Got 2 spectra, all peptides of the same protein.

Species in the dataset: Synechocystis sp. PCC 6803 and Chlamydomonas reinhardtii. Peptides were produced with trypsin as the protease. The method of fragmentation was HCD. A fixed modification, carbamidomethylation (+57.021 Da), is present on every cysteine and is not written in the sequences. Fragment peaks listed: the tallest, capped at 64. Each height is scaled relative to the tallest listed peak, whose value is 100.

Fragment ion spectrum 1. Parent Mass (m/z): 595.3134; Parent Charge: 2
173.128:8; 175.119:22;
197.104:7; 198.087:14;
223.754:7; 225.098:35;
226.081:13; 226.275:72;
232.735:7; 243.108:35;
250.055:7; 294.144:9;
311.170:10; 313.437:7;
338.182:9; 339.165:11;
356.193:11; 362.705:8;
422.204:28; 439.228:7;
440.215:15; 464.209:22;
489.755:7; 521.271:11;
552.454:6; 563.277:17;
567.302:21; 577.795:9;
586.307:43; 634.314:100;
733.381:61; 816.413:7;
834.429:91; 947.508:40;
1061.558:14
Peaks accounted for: 175.119 (y1) | 225.098 (b2-H2O) | 226.081 (b2-NH3) | 243.108 (b2) | 338.182 (b3-H2O) | 339.165 (b3-NH3) | 356.193 (b3) | 439.228 (b4-H2O) | 440.215 (b4-NH3) | 464.209 (y4) | 563.277 (y5) | 586.307 (precursor-H2O 2+) | 634.314 (y6) | 733.381 (y7) | 816.413 (y8-H2O) | 834.429 (y8) | 947.508 (y9) | 1061.558 (y10)
Top candidate: QNITVAVSSDR
Match confidence: 99%

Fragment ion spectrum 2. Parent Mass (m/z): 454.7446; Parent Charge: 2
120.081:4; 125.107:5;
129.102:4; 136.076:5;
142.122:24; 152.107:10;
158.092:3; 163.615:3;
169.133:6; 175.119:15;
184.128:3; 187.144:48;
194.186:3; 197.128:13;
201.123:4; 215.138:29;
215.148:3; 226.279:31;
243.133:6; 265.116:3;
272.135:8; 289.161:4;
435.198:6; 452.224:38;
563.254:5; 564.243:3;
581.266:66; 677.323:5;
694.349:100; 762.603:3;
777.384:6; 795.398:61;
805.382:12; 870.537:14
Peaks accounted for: 136.076 (imm Y) | 158.092 (y1-NH3) | 175.119 (y1) | 187.144 (a2) | 197.128 (b2-H2O) | 215.138 (b2) | 243.133 (internal LE) | 272.135 (y2-NH3) | 289.161 (y2) | 435.198 (y3-NH3) | 452.224 (y3) | 563.254 (y4-H2O) | 564.243 (y4-NH3) | 581.266 (y4) | 677.323 (y5-NH3) | 694.349 (y5) | 777.384 (y6-H2O) | 795.398 (y6)
Top candidate: LTLEYNR
Match confidence: 99%

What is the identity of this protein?
F-ATPase gamma subunit (CHLRE_15g635850v5, A0A2K3CWG2, Chlamydomonas reinhardtii).

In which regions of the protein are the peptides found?
QNITVAVSSDR (106-116), LTLEYNR (314-320).

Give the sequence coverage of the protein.
18 of 343 residues, which is 5%.